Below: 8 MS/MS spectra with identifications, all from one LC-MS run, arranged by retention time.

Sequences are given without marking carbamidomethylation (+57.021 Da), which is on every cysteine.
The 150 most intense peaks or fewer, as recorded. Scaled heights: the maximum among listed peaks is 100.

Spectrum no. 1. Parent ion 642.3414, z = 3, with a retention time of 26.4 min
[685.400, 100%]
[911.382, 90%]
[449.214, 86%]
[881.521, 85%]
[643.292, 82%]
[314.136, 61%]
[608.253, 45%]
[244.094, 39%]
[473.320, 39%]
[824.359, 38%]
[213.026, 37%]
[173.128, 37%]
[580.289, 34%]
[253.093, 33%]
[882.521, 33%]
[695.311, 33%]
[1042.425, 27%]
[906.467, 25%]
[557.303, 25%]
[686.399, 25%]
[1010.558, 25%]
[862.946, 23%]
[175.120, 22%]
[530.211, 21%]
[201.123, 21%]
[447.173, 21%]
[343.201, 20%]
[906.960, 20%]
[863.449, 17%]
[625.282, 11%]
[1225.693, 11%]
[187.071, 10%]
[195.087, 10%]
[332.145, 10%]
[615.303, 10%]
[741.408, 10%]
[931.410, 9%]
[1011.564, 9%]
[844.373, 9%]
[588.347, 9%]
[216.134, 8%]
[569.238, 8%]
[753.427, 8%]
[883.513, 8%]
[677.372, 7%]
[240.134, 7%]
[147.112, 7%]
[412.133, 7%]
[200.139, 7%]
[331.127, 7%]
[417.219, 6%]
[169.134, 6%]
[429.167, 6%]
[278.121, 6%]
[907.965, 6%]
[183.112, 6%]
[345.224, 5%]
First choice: LSGGEGAGASKEPVPDAVRK - very high, 99%
Chemical formula: C81H137N25O29; Error: +0.5 ppm
Fragment ions:
147.11,y1
173.13,a2
183.11,b2-18
201.12,b2
240.13,b3-18
331.13,int. SGGE
343.20,y6^2
473.32,y4
588.35,y5
677.37,y13^2
685.40,y6
686.40,y6 isotope
741.41,y15^2
862.95,y18^2
863.45,y18^2 isotope
881.52,y8
882.52,y8 isotope
906.47,y19^2
1010.56,y9
1011.56,y9 isotope
1225.69,y11
Further peaks fit a co-eluting peptide: GGEMSEDYNGAR, 2+, precursor 643.26. Ions: y1 175.12, b3 244.09, y4 417.22, y5 580.29, y6 695.31, y7 824.36, y8 911.38, y9 1042.43

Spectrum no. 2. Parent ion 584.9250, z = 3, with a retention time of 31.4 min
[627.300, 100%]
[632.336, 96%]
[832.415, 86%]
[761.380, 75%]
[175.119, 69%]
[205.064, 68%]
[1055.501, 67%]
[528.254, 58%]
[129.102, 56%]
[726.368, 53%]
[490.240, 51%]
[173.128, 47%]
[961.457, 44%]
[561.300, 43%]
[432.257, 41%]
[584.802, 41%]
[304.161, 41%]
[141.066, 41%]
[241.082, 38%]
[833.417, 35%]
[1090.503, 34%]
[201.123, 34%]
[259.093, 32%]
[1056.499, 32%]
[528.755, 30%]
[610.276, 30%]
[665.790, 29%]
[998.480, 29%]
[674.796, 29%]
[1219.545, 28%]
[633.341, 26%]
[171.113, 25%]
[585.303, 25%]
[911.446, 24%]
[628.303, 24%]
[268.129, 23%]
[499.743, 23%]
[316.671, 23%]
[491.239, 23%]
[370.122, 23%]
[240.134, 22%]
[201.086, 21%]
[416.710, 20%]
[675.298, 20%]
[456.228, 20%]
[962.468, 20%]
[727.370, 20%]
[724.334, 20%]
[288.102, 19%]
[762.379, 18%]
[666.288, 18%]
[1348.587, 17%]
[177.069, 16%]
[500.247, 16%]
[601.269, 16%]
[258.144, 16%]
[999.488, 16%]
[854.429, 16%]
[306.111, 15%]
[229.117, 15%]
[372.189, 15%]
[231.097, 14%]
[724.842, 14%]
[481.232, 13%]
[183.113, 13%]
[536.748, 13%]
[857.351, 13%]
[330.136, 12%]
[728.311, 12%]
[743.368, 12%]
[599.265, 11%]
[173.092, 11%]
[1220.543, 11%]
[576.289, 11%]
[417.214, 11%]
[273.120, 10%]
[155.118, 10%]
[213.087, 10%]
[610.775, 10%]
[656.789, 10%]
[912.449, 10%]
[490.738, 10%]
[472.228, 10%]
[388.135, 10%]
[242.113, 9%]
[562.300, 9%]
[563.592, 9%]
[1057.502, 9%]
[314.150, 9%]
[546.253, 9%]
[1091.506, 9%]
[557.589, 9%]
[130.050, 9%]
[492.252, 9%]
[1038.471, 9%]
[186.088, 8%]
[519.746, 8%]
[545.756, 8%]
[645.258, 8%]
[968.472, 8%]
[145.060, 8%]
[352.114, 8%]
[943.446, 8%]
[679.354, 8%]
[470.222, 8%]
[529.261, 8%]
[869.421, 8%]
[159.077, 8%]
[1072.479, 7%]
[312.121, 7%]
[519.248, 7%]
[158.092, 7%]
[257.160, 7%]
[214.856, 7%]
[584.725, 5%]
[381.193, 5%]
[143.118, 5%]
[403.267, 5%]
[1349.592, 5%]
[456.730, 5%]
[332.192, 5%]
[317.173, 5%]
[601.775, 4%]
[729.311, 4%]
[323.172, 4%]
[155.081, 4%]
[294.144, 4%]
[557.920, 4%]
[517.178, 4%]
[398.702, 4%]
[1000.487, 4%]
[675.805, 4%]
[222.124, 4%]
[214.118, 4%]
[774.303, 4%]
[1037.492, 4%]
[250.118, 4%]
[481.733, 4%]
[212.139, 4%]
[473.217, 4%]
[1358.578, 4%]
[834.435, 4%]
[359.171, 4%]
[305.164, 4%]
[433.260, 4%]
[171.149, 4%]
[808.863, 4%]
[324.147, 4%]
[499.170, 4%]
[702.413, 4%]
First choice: M[Oxidation]GTVEEEEAEAEKER - very high, 99%
Chemical formula: C69H113N19O32S; Error: +0.7 ppm
Fragment ions:
141.07,b2-64
158.09,y1-17
159.08,int. GT
173.09,int. EA-28
173.13,int. TV-28
175.12,y1
177.07,a2
183.11,int. TV-18
201.09,int. EA
201.12,int. TV
205.06,b2
229.12,int. VE
231.10,int. EE-28
241.08,int. EE-18
242.11,b3-64
259.09,int. EE
288.10,b3-18
304.16,y2
305.16,y2 isotope
306.11,b3
316.67,y5^2
317.17,y5^2 isotope
370.12,int. EEE-18
372.19,y6-18^2
381.19,y6^2
388.14,int. EEE
416.71,y7^2
417.21,y7^2 isotope
432.26,y3
433.26,y3 isotope
470.22,b5-64
472.23,y8-18^2
481.23,y8^2
481.73,y8^2 isotope
517.18,int. EEEE
536.75,y9-18^2
545.76,y9^2
546.25,y9^2 isotope
561.30,y4
562.30,y4 isotope
563.59,precursor-64^3
599.27,b6-64
601.27,y10-18^2
601.78,y10-18^2 isotope
610.28,y10^2
610.78,y10^2 isotope
632.34,y5
633.34,y5 isotope
645.26,b6-18
665.79,y11-18^2
666.29,y11-18^2 isotope
674.80,y11^2
675.30,y11^2 isotope
675.81,y11^2 2nd isotope
724.33,y12^2
724.84,y12^2 isotope
728.31,b7-64
729.31,b7-64 isotope
743.37,y6-18
761.38,y6
762.38,y6 isotope
774.30,b7-18
832.42,y7
833.42,y7 isotope
857.35,b8-64
943.45,y8-18
961.46,y8
962.47,y8 isotope
1090.50,y9
1091.51,y9 isotope
1219.55,y10
1220.54,y10 isotope
1348.59,y11
1349.59,y11 isotope
Further peaks fit a co-eluting peptide: IGSGQVHWER, 2+, precursor 584.80. Ions: b2 171.11, b3 258.14, y3 490.24, y4 627.30, b7 679.35, y5 726.37, y6 854.43, y7 911.45, y8 998.48, y9 1055.50

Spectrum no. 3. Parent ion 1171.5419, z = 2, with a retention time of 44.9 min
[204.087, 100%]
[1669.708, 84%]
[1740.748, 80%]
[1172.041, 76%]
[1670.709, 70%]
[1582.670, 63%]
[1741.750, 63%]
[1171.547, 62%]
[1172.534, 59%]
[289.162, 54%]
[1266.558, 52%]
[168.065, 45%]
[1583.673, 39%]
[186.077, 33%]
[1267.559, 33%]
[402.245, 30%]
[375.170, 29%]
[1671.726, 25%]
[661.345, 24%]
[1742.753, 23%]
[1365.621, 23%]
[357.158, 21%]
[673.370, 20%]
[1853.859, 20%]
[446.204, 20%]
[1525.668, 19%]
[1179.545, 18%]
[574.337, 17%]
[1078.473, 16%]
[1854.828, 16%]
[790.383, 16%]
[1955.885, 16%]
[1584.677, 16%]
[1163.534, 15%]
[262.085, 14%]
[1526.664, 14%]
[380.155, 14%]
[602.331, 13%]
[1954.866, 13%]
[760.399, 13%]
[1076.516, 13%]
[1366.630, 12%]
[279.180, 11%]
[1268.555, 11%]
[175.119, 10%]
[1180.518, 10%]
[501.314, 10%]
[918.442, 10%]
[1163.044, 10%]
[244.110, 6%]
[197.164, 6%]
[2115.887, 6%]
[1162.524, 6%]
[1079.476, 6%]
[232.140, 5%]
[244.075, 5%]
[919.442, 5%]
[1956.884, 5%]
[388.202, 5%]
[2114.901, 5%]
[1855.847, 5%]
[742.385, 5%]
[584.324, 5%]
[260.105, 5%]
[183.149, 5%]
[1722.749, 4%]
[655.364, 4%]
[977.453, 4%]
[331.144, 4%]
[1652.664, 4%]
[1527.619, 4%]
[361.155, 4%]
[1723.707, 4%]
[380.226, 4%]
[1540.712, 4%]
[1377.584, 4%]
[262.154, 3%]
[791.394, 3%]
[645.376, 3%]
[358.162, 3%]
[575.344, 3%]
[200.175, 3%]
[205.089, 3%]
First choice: KVCTLASGCVSTCQECVIGGR - very high, 99%
Chemical formula: C92H160N30O33S4; Error: +1.9 ppm
Fragment ions:
175.12,y1
200.18,a2
232.14,y2
244.08,int. CT-18
260.11,int. VC
262.09,int. CT
289.16,y3
357.16,int. CTL-18
358.16,int. CTL-18 isotope
361.16,int. VCT
375.17,int. CTL
388.20,b3
402.25,y4
446.20,int. CTLA
501.31,y5
574.34,a5
575.34,a5 isotope
584.32,b5-18
602.33,b5
645.38,a6
655.36,b6-18
661.35,y6
673.37,b6
742.39,b7-18
760.40,b7
790.38,y7
918.44,y8
919.44,y8 isotope
977.45,b9
1076.52,b10
1078.47,y9
1079.48,y9 isotope
1162.52,precursor-18^2
1266.56,y11
1267.56,y11 isotope
1268.56,y11 2nd isotope
1365.62,y12
1366.63,y12 isotope
1525.67,y13
1526.66,y13 isotope
1582.67,y14
1583.67,y14 isotope
1584.68,y14 2nd isotope
1652.66,y15-17
1669.71,y15
1670.71,y15 isotope
1671.73,y15 2nd isotope
1722.75,y16-18
1723.71,y16-17
1740.75,y16
1741.75,y16 isotope
1742.75,y16 2nd isotope
1954.87,y18
1955.89,y18 isotope
1956.88,y18 2nd isotope
2114.90,y19
2115.89,y19 isotope

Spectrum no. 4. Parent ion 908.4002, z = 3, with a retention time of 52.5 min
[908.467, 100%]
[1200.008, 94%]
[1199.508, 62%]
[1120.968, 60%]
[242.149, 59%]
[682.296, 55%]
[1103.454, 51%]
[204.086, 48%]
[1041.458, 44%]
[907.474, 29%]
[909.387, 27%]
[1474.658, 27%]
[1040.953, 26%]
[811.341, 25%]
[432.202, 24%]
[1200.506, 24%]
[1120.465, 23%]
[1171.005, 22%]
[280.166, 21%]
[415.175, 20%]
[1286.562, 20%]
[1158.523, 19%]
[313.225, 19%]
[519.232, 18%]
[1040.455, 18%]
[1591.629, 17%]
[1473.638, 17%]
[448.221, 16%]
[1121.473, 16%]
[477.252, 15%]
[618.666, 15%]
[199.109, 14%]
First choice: EPVGTCYVARPSSTDYEEYSPCR - high, 90%
Chemical formula: C115H171N31O42S2; Error: +5.4 ppm
Fragment ions:
199.11,a2
415.18,y3-17
432.20,y3
519.23,y4
682.30,y5
811.34,y6
1040.46,y17^2
1040.95,y17^2 isotope
1041.46,y17^2 2nd isotope
1103.45,y8
1120.47,y18^2
1120.97,y18^2 isotope
1121.47,y18^2 2nd isotope
1171.01,y19^2
1199.51,y20^2
1200.01,y20^2 isotope
1200.51,y20^2 2nd isotope

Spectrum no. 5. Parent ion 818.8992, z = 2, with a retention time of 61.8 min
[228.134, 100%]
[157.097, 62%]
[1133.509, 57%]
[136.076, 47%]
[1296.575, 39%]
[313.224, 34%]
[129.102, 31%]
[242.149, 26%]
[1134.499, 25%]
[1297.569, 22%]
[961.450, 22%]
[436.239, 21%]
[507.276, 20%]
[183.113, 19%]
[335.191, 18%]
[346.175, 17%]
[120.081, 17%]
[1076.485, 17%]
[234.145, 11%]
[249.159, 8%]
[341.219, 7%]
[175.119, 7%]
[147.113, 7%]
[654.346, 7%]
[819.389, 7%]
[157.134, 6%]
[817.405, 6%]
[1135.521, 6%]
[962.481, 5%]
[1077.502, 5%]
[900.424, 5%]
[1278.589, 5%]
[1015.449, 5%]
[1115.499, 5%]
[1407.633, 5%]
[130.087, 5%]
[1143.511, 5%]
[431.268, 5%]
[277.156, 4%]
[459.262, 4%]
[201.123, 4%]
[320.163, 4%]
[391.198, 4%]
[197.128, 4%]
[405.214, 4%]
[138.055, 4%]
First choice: VGALYGDGSYFATTSK - very high, 99%
Chemical formula: C74H109N17O25; Error: +3.5 ppm
Fragment ions:
120.08,imm F
129.10,a2
130.09,y1-17
136.08,imm Y
147.11,y1
157.10,b2
228.13,b3
234.15,y2
242.15,int. GAL
249.16,int. LY-28
277.16,int. LY
313.22,a4
320.16,int. FAT
335.19,y3
341.22,b4
405.21,int. GALY
436.24,y4
507.28,y5
654.35,y6
961.45,y9
1076.49,y10
1115.50,y11-18
1133.51,y11
1296.58,y12
1297.57,y12 isotope

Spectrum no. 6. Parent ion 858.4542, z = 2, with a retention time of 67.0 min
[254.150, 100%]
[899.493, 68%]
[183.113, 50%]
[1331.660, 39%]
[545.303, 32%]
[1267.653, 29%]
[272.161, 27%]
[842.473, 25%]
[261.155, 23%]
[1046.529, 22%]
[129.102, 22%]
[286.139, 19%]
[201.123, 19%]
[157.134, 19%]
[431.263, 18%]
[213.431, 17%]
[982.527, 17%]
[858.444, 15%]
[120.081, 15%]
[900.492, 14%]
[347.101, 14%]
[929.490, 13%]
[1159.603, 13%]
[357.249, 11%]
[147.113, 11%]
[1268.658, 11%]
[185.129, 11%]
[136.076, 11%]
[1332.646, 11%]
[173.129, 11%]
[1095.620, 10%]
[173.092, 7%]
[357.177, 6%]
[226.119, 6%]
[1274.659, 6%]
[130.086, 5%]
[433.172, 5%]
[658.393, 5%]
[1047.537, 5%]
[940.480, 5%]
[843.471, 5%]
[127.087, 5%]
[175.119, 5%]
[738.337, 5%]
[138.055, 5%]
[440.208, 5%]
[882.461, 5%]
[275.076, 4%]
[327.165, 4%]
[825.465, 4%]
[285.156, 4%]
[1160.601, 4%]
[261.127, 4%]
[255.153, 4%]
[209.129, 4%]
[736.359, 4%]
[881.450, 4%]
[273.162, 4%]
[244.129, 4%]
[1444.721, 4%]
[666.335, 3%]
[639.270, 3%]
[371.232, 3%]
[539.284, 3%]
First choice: VTAIGDLM[Oxidation]GPSINGLNK - very high, 99%
Chemical formula: C73H126N20O25S; Error: +0.9 ppm
Fragment ions:
129.10,y1-18
130.09,y1-17
147.11,y1
157.13,int. AI-28
173.09,int. TA
173.13,a2
183.11,b2-18
185.13,int. AI
201.12,b2
244.13,y2-17
254.15,b3-18
255.15,b3-18 isotope
261.13,int. LM[Oxidation]
261.16,y2
272.16,b3
273.16,b3 isotope
285.16,int. ING
286.14,int. IGD
357.18,int. AIGD
431.26,y4
433.17,int. GDLM[Oxidation]
539.28,b6-18
545.30,y5
658.39,y6
666.34,y13^2
842.47,y8
843.47,y8 isotope
882.46,y9-17
899.49,y9
900.49,y9 isotope
982.53,y10-64
1046.53,y10
1047.54,y10 isotope
1095.62,y11-64
1159.60,y11
1160.60,y11 isotope
1331.66,y13

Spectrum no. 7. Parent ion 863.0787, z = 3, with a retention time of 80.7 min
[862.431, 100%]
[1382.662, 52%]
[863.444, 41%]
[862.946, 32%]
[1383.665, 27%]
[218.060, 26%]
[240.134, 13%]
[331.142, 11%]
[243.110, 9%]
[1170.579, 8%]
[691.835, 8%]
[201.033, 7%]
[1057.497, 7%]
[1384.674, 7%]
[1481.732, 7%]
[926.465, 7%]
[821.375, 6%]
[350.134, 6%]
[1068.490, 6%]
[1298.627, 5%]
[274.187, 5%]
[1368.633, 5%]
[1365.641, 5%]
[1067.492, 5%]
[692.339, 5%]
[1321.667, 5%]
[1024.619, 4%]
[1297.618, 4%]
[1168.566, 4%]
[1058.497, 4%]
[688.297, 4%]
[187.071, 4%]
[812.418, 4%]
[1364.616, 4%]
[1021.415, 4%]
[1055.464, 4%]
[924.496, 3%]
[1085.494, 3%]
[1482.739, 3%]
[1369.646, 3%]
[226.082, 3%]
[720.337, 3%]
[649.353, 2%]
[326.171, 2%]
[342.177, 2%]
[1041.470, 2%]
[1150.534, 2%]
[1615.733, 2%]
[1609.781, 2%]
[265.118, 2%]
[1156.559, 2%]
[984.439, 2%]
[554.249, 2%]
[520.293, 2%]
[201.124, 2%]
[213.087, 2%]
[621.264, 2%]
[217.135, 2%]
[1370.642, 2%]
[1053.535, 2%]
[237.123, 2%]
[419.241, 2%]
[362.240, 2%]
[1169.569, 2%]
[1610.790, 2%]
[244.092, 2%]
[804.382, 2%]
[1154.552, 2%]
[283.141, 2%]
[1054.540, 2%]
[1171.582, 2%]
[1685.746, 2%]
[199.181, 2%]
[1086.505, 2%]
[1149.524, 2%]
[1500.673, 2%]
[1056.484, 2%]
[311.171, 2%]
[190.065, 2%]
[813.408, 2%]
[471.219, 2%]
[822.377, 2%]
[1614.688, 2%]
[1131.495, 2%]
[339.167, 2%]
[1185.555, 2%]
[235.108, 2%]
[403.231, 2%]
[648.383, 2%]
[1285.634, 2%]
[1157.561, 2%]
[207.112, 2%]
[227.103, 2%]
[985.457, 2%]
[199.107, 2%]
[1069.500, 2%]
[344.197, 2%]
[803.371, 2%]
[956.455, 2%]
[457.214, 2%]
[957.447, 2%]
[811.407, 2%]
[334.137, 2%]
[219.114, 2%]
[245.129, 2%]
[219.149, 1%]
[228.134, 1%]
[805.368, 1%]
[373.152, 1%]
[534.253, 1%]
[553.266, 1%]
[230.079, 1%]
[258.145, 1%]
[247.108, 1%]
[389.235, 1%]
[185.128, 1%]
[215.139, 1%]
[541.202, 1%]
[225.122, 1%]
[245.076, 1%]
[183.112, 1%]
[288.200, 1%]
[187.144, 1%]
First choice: GCLASFDLNGAVPDLMNYATDKSK - very high, 99%
Chemical formula: C111H175N29O38S2; Error: +1.9 ppm
Fragment ions:
190.07,a2
218.06,b2
228.13,int. GAV
243.11,int. NGA
326.17,int. PDL
331.14,b3
342.18,int. NGAV
350.13,int. SFD
362.24,y3
457.21,int. PDLM
649.35,y6
691.84,y12^2
692.34,y12^2 isotope
812.42,y7
926.47,y8
1057.50,y9
1058.50,y9 isotope
1170.58,y10
1171.58,y10 isotope
1365.64,y12-17
1382.66,y12
1383.67,y12 isotope
1384.67,y12 2nd isotope
1481.73,y13
1482.74,y13 isotope
1609.78,y15
1610.79,y15 isotope

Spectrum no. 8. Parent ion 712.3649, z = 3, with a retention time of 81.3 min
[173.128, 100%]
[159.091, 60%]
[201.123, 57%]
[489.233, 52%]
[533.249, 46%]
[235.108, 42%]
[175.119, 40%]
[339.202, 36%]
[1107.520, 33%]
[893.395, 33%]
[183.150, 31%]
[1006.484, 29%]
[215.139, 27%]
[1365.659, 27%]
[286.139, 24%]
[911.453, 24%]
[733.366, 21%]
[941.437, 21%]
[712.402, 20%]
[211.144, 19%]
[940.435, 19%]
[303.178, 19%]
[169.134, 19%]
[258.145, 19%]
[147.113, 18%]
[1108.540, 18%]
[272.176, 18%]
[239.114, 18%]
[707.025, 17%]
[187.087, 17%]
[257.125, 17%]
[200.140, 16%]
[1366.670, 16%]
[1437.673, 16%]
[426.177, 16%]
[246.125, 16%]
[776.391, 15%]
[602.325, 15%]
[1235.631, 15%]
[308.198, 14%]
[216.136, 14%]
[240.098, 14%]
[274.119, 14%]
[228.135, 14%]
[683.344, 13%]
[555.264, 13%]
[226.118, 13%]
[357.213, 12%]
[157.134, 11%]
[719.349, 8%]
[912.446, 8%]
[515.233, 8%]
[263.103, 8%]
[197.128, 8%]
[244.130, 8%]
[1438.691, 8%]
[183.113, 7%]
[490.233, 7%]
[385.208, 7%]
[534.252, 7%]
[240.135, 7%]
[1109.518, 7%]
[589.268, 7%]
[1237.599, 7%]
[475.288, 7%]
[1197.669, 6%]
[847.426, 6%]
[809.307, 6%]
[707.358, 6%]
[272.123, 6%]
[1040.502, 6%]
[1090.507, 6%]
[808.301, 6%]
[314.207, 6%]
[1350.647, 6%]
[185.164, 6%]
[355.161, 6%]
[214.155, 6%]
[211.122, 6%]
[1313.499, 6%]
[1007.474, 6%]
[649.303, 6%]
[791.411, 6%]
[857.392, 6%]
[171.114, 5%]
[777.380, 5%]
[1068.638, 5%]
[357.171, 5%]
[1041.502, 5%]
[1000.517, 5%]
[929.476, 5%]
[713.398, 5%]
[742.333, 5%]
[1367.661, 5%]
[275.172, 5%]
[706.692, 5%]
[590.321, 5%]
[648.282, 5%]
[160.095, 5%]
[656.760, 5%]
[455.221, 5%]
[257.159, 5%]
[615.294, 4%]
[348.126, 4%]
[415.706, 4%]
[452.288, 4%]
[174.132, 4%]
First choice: SLLGDVLSDKTLCMIGEQR - very high, 99%
Chemical formula: C89H155N25O31S2; Error: -1.6 ppm
Fragment ions:
173.13,a2
174.13,a2 isotope
175.12,y1
183.11,b2-18
201.12,b2
272.12,int. GDV
286.14,int. LGD
303.18,y2
314.21,b3
385.21,int. LGDV
489.23,y4
490.23,y4 isotope
602.33,y5
706.69,precursor-17^3
719.35,y12^2
733.37,y6
893.40,y7
911.45,y16^2
1006.48,y8
1090.51,y9-17
1107.52,y9
1235.63,y10
1350.65,y11
1437.67,y12

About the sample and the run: Sample: Dreissena polymorpha. Digested with trypsin. Run on Q Exactive HF.